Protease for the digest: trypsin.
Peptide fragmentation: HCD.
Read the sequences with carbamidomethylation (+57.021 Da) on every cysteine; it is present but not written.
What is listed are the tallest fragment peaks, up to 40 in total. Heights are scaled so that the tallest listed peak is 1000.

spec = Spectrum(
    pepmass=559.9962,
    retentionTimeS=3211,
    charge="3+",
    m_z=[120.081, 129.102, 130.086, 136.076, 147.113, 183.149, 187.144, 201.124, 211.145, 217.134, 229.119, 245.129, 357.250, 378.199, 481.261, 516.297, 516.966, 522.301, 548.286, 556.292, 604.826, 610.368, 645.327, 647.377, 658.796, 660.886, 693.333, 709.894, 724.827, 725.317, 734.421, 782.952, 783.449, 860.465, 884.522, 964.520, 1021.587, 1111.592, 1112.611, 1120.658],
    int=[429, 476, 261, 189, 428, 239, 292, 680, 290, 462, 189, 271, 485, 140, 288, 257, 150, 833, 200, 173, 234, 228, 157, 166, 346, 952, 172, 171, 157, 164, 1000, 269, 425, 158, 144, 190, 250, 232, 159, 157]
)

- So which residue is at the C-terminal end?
  Lysine (K)

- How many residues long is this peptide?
  14 amino acid residues.

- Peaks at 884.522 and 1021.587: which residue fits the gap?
  The spacing comes out at 137.065. That corresponds to histidine (H), residue mass 137.059.

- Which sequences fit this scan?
  LPFTVVHEREIPLK
How sure: 99%

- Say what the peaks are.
  y12 2+ 734.42 | y11 2+ 660.89 | y13 3+ 522.30 | internal TV 201.12 | y3 357.25 | y1-H2O 129.10 | internal PF-CO 217.13 | imm. F 120.08 | y1 147.11 | y13 2+ isotope 783.45 | b2 211.15 | internal PF 245.13 | y13 2+ 782.95 | y1-NH3 130.09 | y8 1021.59 | a2 183.15 | b10 2+ 604.83 | y10 2+ 610.37 | b12 2+ 709.89 | y9 1120.66 | y7 884.52